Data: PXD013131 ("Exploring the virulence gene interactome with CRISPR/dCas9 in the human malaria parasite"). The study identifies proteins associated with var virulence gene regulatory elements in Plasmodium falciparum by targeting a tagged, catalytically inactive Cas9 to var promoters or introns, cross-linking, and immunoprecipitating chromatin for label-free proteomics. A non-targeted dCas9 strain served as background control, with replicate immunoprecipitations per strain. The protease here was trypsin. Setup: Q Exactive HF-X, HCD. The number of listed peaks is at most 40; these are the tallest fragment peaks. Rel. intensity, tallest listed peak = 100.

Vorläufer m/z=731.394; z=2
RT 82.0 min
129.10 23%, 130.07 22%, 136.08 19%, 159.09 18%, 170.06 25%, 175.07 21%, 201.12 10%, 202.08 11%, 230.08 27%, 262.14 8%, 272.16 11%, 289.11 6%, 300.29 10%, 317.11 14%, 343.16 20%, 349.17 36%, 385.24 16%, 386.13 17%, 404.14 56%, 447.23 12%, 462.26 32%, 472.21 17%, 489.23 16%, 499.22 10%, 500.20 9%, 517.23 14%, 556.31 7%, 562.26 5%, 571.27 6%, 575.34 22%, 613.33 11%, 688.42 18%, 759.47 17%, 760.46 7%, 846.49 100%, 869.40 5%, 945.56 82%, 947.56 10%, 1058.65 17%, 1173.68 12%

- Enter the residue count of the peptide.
  It contains 14 residues.

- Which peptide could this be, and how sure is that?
  SSNDLVSALLLSDK
How sure: 0.99

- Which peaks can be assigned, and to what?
  y1-H2O 129.10
b2 175.07
internal-LS 201.12
internal-SN 202.08
internal-ND 230.08
y2 262.14
internal-SAL 272.16
b3 289.11
internal-SND 317.11
internal-NDL 343.16
y3 349.17
internal-SALL 385.24
b4-H2O 386.13
b4 404.14
y4 462.26
a5 489.23
b5-H2O 499.22
b5-NH3 500.20
b5 517.23
y5 575.34
y6 688.42
y7 759.47
y8 846.49
y9 945.56
y10 1058.65
y11 1173.68

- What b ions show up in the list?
  b2, b3, b4 and b5.

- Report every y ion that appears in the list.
  y2, y3, y4, y5, y6, y7, y8, y9, y10 and y11.

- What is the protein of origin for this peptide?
  V-type proton ATPase subunit a, putative (PF3D7_0806800, Q8IAQ8), residues 425 to 438.